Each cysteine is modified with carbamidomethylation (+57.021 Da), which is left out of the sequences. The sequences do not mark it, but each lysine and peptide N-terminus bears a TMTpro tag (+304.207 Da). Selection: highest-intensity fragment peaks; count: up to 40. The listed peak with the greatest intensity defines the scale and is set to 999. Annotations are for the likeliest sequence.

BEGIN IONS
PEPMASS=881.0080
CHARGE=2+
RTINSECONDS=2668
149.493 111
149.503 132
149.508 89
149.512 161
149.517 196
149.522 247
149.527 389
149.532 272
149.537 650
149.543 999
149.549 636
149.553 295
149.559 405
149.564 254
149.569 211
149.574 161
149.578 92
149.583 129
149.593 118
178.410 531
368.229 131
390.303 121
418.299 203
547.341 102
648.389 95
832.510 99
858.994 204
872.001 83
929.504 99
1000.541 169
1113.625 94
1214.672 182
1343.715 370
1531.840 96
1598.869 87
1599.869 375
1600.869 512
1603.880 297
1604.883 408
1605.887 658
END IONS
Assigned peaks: 1343.72: y13 | 418.30: b1 | 1214.67: y12 | 1000.54: y10 | 368.23: y3-NH3 | 390.30: a1 | 547.34: b2 | 929.50: y9 | 832.51: b5 | 648.39: b3 | 1113.63: y11 | 872.00: p-H2O^2
Potential peptides:
#1 IETIAASSTPTPIR 0.90
Mods: only the fixed ones | Molecular formula: C71[13C]7H134N18[15N]2O25 | Theoretical neutral mass: 1760.0005 Da | Error: +0.6 ppm | Matched intensity: 17% | Bonds covered: 5 of 13 | Neutral mass: 1760.001 Da | Order taken from the database: A6-R14

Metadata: The sample under study is from Homo sapiens. The sample: strain: HCT116; material: cell lysate; extract: soluble fraction after 48-58 °C heat gradient; multiplexed treatments: water control, O-acetyl-ADP-ribose, ADP-ribose, nicotinamide, NAD, AMP (1 mM each). The peptides result from digestion with trypsin. The fragmentation method was HCD, and the measurements were made on Orbitrap Fusion Lumos.